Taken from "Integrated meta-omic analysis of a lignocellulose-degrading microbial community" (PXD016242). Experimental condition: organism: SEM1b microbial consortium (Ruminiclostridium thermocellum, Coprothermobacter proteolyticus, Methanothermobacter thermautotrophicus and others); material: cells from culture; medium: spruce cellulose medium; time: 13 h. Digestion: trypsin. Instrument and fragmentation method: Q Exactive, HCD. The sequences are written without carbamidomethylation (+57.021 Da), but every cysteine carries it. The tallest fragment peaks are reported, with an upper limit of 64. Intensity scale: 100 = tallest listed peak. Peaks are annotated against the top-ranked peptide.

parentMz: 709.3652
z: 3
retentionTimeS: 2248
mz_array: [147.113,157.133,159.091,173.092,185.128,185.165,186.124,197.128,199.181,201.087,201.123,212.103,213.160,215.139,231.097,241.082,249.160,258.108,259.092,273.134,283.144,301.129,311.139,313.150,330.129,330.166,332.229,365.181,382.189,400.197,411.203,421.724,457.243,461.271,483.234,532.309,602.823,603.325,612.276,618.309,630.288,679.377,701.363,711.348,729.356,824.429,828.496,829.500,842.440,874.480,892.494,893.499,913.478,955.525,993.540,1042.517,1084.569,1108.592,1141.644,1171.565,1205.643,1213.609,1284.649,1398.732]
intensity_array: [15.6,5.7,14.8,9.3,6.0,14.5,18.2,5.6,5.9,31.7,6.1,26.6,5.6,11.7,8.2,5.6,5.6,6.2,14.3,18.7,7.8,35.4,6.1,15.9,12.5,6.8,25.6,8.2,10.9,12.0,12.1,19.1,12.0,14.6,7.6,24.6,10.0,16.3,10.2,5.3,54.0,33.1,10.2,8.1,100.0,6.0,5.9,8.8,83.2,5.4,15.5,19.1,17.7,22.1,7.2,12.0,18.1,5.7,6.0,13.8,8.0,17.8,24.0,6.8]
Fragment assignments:
147.113 → y(1) +K
332.229 → y(3) +GK
461.271 → y(4) +E
532.309 → y(5) +A
679.377 → y(6) +F
955.525 → y(8) +LY
1084.569 → y(9) +E
1213.609 → y(10) +E
301.129 → b(2) +HY
400.197 → b(3) +V
630.288 → b(5) +TE
729.356 → b(6) +V
365.181 → b(6)++
842.440 → b(7) +I
421.724 → b(7)++
913.478 → b(8) +A
457.243 → b(8)++
1042.517 → b(9) +E
1171.565 → b(10) +E
1284.649 → b(11) +L
382.189 → b(3)-H2O
483.234 → b(4)-H2O
612.276 → b(5)-H2O
711.348 → b(6)-H2O
824.429 → b(7)-H2O
273.134 → a(2)
701.363 → a(6)
157.133 → int. IA-CO
173.092 → int. AE-CO
185.128 → int. IA
185.165 → int. VI-CO
186.124 → int. GK
201.087 → int. AE
201.123 → int. VT
213.160 → int. VI
231.097 → int. TE
241.082 → int. EE-H2O
258.108 → int. AEG
259.092 → int. EE
283.144 → int. YF-CO
311.139 → int. YF
330.129 → int. AEE
330.166 → int. VTE
Peptide: HYVTEVIAEELYFAEGKK (prob. 0.99)
Formula: C99H148N22O30
Calculated monoisotopic mass: 2125.0732 Da
Neutral mass: 2125.074 Da
Residues whose order the peaks leave open: H1-Y2, T4-E5, G16-K17